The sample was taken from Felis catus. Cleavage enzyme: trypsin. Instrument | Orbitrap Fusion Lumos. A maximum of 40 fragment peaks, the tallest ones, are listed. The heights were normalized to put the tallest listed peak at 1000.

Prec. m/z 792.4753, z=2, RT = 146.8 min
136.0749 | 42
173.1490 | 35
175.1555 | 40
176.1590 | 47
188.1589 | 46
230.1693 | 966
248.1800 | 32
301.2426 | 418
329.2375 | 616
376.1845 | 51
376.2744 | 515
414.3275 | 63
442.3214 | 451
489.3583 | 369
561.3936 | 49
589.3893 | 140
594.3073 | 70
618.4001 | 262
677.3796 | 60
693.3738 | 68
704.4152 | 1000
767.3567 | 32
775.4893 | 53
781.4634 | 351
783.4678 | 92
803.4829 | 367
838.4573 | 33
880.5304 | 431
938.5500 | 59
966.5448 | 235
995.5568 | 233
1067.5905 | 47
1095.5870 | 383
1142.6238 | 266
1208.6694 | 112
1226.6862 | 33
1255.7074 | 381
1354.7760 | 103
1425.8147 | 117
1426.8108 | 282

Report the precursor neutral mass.
1582.936 Da, i.e. (m/z − 1.00728) × 2.

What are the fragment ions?
imm Y 136.0749 | intact tag 230.1693 | a1 301.2426 | b1 329.2375 | LFD internal 376.1845 | y1 376.2744 | a2 414.3275 | b2 442.3214 | y2 489.3583 | a3 561.3936 | b3 589.3893 | y3 618.4001 | b4 704.4152 | a5 775.4893 | y4 781.4634 | precursor-H2O(2+) 783.4678 | b5 803.4829 | y5 880.5304 | a6 938.5500 | b6 966.5448 | y6 995.5568 | a7 1067.5905 | b7 1095.5870 | y7 1142.6238 | b8 1208.6694 | y8 1255.7074

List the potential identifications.
[+229.1629]-VLFDVYEIK[+229.1629]
Estimated confidence: 99%

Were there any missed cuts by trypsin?
There are none.

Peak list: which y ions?
y1, y2, y3, y4, y5, y6, y7 and y8.

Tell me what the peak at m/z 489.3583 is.
It is y2 at m/z 489.3583: the last 2 residues (IK), charge 1+.

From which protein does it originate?
Annexin (ANXA11, A0ABI7Z3U0), residues 298 to 306.